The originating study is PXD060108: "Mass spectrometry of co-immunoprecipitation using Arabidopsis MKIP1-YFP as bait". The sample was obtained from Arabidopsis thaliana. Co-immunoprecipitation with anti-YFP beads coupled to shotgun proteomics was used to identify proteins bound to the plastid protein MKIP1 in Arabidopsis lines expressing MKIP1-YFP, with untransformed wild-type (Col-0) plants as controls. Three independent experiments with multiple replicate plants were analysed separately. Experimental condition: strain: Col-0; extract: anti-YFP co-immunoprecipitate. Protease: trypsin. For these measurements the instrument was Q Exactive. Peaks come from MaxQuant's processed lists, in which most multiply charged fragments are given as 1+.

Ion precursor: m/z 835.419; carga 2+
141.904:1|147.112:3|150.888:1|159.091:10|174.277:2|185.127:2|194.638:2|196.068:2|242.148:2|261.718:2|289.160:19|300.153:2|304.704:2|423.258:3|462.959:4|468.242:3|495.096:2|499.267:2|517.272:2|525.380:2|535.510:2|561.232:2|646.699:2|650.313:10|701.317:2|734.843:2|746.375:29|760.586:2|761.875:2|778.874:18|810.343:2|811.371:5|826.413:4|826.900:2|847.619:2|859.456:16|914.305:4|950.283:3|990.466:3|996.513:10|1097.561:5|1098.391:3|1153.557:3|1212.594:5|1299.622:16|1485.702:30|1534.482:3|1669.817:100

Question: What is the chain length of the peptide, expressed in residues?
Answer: The peptide has 15 residues.

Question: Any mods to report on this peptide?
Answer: Negative.

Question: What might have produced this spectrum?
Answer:
- IAWSDTHITQIDGGR [99%]

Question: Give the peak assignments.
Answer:
p 1669.817
y13 1485.702
y7 746.375
y3 289.160
y14++ 778.874
y12 1299.622
y8 859.456
y9 996.513
y12++ 650.313
imm W 159.091
y11 1212.594
y10 1097.561
b7 811.371
p-H2O++ 826.413
b10 1153.557
y5 517.272
p-NH3++ 826.900
y13-NH3++ 734.843
y5-H2O 499.267
b2 185.127
int(QI) 242.148

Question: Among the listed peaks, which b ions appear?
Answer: b2, b7 and b10.

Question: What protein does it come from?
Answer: Probable xyloglucan endotransglucosylase/hydrolase protein 7 (XTH7, Q8LER3), residues 40 to 54; the same sequence is also encoded elsewhere (other genes: 2).

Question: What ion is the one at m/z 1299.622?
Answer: m/z 1299.622 represents y12, namely the last 12 residues (SDTHITQIDGGR), charge 1+.

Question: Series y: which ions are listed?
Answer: y3, y5, y7, y8, y9, y10, y11, y12, y13 and y14.